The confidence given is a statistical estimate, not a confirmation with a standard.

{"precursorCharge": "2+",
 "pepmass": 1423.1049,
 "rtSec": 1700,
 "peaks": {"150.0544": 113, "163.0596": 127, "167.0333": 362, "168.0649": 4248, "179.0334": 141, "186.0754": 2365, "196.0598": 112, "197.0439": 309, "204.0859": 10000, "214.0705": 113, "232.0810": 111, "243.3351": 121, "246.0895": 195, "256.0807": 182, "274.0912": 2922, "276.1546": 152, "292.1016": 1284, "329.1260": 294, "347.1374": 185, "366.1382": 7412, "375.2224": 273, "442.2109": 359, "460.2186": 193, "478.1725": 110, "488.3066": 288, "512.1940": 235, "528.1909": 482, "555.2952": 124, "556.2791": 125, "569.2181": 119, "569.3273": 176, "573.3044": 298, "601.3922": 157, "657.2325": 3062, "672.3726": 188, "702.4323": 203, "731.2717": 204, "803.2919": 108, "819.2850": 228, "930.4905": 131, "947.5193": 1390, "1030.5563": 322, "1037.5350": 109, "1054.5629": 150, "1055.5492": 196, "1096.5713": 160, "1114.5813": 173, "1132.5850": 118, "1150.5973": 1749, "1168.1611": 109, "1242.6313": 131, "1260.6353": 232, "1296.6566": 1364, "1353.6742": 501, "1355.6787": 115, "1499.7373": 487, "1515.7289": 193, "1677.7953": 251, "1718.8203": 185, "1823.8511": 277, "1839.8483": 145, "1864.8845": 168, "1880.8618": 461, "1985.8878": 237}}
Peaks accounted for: 276.1546 is y2 +EK, 375.2224 is y3 +V, 488.3066 is y4 +L, 601.3922 is y5 +L, 702.4323 is y6 +T, 246.0895 is b2 +NM, 347.1374 is b3 +T, 460.2186 is b4 +L, 573.3044 is b5 +L, 672.3726 is b6 +V, 329.1260 is b3-18, 442.2109 is b4-18, 555.2952 is b5-18, 556.2791 is b5-17, 168.0649 is HexNAc-2H2O, 186.0754 is HexNAc-H2O, 204.0859 is HexNAc, 274.0912 is NeuAc-H2O, 292.1016 is NeuAc, 366.1382 is HexHexNAc, 512.1940 is HexHexNAcFuc, 528.1909 is Hex2HexNAc, 657.2325 is HexHexNAcNeuAc, 947.5193 is Y0, 1150.5973 is Y1, 1296.6566 is Y1+Fuc, 1353.6742 is Y2, 1499.7373 is Y2+Fuc, 1515.7289 is Y3, 1677.7953 is Y4, 1839.8483 is Y5
Shortlist:
1) N(HexNAc4Hex4Fuc1NeuAc1)MTLLVEK (confidence 90%)
Modifications: an N-glycan of composition HexNAc4Hex4Fuc1NeuAc1 on N1 | Calculated monoisotopic mass: 2844.1979 Da | Mass error: -0.9 ppm | Bond coverage: 5 of 7 | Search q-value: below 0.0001 | Measured neutral mass: 2844.195 Da | Order taken from the database: N1-M2, E7-K8

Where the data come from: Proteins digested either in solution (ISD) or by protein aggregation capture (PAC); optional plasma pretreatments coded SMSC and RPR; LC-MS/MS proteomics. The protease used was trypsin. The technique used to fragment the peptides was HCD.